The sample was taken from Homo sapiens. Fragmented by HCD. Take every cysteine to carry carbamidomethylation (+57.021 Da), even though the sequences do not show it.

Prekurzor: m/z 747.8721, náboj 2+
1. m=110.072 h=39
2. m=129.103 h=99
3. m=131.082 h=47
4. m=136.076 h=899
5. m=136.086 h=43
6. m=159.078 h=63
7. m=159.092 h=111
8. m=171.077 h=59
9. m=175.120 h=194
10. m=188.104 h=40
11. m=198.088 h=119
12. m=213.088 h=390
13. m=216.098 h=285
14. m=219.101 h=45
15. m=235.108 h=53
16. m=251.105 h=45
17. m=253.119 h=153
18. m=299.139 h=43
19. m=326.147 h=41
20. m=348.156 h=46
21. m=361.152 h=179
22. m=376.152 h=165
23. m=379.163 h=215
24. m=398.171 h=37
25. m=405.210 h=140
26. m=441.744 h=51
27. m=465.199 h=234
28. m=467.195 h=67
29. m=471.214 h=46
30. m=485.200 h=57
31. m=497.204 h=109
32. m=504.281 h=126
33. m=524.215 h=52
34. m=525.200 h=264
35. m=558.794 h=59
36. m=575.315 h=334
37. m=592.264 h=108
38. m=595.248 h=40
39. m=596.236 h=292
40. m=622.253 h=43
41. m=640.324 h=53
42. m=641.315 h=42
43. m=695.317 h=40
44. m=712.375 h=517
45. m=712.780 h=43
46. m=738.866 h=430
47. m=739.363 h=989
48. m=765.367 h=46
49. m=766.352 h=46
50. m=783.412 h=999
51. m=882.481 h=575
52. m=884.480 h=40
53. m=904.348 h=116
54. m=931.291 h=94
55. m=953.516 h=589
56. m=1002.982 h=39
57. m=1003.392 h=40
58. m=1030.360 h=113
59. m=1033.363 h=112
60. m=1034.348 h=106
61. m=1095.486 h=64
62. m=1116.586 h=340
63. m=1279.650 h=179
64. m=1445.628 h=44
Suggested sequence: QSYYAVAHAVTER
Conf.: 0.99
Chemical formula: C66H99N19O21
Mass error: +2.2 ppm
Share of listed intensity explained: 75%
Taxon: Homo sapiens
Peak labels:
1. m=110.072 h=39 [Imm-H]
2. m=129.103 h=99 [n/a]
3. m=131.082 h=47 [n/a]
4. m=136.076 h=899 [Imm-Y]
5. m=136.086 h=43 [n/a]
6. m=159.078 h=63 [n/a]
7. m=159.092 h=111 [n/a]
8. m=171.077 h=59 [n/a]
9. m=175.120 h=194 [y1]
10. m=188.104 h=40 [a2]
11. m=198.088 h=119 [b2-18]
12. m=213.088 h=390 [n/a]
13. m=216.098 h=285 [b2]
14. m=219.101 h=45 [n/a]
15. m=235.108 h=53 [internal-YA]
16. m=251.105 h=45 [internal-SY]
17. m=253.119 h=153 [n/a]
18. m=299.139 h=43 [n/a]
19. m=326.147 h=41 [n/a]
20. m=348.156 h=46 [n/a]
21. m=361.152 h=179 [b3-18]
22. m=376.152 h=165 [n/a]
23. m=379.163 h=215 [b3]
24. m=398.171 h=37 [internal-YYA]
25. m=405.210 h=140 [y3]
26. m=441.744 h=51 [y8^2]
27. m=465.199 h=234 [n/a]
28. m=467.195 h=67 [n/a]
29. m=471.214 h=46 [n/a]
30. m=485.200 h=57 [internal-SYYA]
31. m=497.204 h=109 [n/a]
32. m=504.281 h=126 [y4]
33. m=524.215 h=52 [b4-18]
34. m=525.200 h=264 [b4-17]
35. m=558.794 h=59 [y10^2]
36. m=575.315 h=334 [y5]
37. m=592.264 h=108 [n/a]
38. m=595.248 h=40 [b5-18]
39. m=596.236 h=292 [b5-17]
40. m=622.253 h=43 [n/a]
41. m=640.324 h=53 [y11^2]
42. m=641.315 h=42 [n/a]
43. m=695.317 h=40 [n/a]
44. m=712.375 h=517 [y6]
45. m=712.780 h=43 [n/a]
46. m=738.866 h=430 [precursor-18^2]
47. m=739.363 h=989 [precursor-17^2]
48. m=765.367 h=46 [b7-18]
49. m=766.352 h=46 [b7-17]
50. m=783.412 h=999 [y7]
51. m=882.481 h=575 [y8]
52. m=884.480 h=40 [n/a]
53. m=904.348 h=116 [n/a]
54. m=931.291 h=94 [n/a]
55. m=953.516 h=589 [y9]
56. m=1002.982 h=39 [n/a]
57. m=1003.392 h=40 [n/a]
58. m=1030.360 h=113 [n/a]
59. m=1033.363 h=112 [n/a]
60. m=1034.348 h=106 [n/a]
61. m=1095.486 h=64 [n/a]
62. m=1116.586 h=340 [y10]
63. m=1279.650 h=179 [y11]
64. m=1445.628 h=44 [n/a]